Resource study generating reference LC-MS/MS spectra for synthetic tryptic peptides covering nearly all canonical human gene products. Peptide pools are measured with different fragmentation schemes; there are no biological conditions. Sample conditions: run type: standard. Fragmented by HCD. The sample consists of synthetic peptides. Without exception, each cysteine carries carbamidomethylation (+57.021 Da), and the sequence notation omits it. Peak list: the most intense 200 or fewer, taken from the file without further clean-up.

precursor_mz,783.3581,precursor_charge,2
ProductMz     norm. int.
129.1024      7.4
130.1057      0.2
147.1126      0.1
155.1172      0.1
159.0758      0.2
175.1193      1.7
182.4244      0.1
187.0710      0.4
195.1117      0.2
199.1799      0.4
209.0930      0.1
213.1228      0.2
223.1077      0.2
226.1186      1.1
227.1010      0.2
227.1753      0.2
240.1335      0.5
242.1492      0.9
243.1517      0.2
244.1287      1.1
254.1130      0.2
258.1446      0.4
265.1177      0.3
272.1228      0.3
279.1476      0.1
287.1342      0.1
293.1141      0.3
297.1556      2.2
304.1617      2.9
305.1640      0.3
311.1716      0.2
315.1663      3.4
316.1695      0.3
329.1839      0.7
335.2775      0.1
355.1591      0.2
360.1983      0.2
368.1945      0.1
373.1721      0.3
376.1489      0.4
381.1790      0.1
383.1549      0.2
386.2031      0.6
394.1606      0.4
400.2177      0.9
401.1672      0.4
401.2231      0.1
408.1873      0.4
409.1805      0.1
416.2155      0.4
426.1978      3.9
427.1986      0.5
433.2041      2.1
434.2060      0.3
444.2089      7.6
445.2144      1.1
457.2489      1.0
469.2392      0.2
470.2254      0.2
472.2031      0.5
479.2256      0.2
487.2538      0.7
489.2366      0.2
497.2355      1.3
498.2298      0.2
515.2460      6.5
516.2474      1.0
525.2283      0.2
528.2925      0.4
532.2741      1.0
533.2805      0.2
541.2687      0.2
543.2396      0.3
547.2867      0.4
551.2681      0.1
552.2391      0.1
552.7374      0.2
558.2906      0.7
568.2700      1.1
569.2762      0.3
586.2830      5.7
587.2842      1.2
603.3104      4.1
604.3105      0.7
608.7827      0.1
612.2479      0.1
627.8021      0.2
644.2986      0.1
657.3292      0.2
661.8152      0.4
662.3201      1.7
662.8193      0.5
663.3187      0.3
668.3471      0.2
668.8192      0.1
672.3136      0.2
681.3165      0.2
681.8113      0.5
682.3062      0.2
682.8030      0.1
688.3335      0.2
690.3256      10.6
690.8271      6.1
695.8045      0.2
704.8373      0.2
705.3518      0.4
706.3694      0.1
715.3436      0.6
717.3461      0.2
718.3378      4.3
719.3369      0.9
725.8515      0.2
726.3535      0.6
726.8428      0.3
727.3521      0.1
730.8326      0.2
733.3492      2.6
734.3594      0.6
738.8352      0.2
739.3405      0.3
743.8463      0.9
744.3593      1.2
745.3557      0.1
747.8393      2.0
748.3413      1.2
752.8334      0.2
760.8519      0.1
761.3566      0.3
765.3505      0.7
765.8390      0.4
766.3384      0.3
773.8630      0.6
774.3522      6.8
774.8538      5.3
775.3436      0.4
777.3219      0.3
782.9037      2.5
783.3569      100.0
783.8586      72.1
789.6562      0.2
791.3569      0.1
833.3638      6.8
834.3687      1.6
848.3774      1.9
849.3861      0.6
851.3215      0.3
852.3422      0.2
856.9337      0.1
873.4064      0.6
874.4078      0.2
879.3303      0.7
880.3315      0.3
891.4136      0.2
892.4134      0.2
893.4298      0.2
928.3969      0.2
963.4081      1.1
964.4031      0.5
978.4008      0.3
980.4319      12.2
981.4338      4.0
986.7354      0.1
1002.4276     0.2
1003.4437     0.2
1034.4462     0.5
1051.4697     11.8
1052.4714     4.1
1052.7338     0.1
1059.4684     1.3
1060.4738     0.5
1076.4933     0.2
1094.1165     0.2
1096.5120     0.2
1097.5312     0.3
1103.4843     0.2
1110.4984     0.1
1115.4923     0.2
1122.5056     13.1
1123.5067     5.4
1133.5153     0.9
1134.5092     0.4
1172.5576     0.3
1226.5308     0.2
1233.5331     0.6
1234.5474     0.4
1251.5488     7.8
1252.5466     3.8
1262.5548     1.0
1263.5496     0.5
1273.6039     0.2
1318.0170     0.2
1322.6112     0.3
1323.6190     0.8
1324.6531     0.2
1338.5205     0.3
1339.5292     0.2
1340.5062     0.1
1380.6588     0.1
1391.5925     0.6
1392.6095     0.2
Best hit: ADKEAAFDDAVEER
Est. probability: 99%
Mods: none
Formula: C65H100N18O27
Matched intensity: 88%
Bonds covered: 13 of 13
Precursor neutral mass: 1564.702 Da
Ion assignments: 175.1193 y1; 304.1617 y2; 433.2041 y3; 532.2741 y4; 603.3104 y5; 718.3378 y6; 833.3638 y7; 980.4319 y8; 1051.4697 y9; 1122.5056 y10; 1251.5488 y11; 690.3256 y12++; 747.8393 y13++; 187.0710 b2; 315.1663 b3; 444.2089 b4; 515.2460 b5; 586.2830 b6; 733.3492 b7; 848.3774 b8; 963.4081 b9; 1034.4462 b10; 1133.5153 b11; 1262.5548 b12; 1391.5925 b13; 287.1342 y2-NH3; 1233.5331 y11-H2O; 681.3165 y12-H2O++; 681.8113 y12-NH3++; 738.8352 y13-H2O++; 297.1556 b3-H2O; 426.1978 b4-H2O; 497.2355 b5-H2O; 568.2700 b6-H2O; 715.3436 b7-H2O; 1115.4923 b11-H2O; 159.0758 a2; 416.2155 a4; 487.2538 a5; 558.2906 a6; 705.3518 a7; 774.3522 parent-H2O++; 783.3569 parent++; 240.1335 internal-KE-H2O; 244.1287 internal-DK; 254.1130 internal-EAA-H2O; 258.1446 internal-KE; 272.1228 internal-EAA; 311.1716 internal-KEA-H2O; 329.1839 internal-KEA; 355.1591 internal-DKE-H2O; 373.1721 internal-DKE; 400.2177 internal-KEAA; 401.1672 internal-DDAV; 305.1640 y2 isotope; 316.1695 b3 isotope; 401.2231 internal-KEAA isotope; 427.1986 b4-H2O isotope; 434.2060 y3 isotope; 445.2144 b4 isotope; 516.2474 b5 isotope; 533.2805 y4 isotope; 569.2762 b6-H2O isotope; 587.2842 b6 isotope; 604.3105 y5 isotope; 690.8271 y12++ isotope; 719.3369 y6 isotope; 748.3413 y13++ isotope; 774.8538 parent-H2O++ isotope; 783.8586 parent++ isotope; 834.3687 y7 isotope; 849.3861 b8 isotope; 964.4031 b9 isotope; 981.4338 y8 isotope; 1052.4714 y9 isotope; 1123.5067 y10 isotope; 1134.5092 b11 isotope; 1252.5466 y11 isotope; 1263.5496 b12 isotope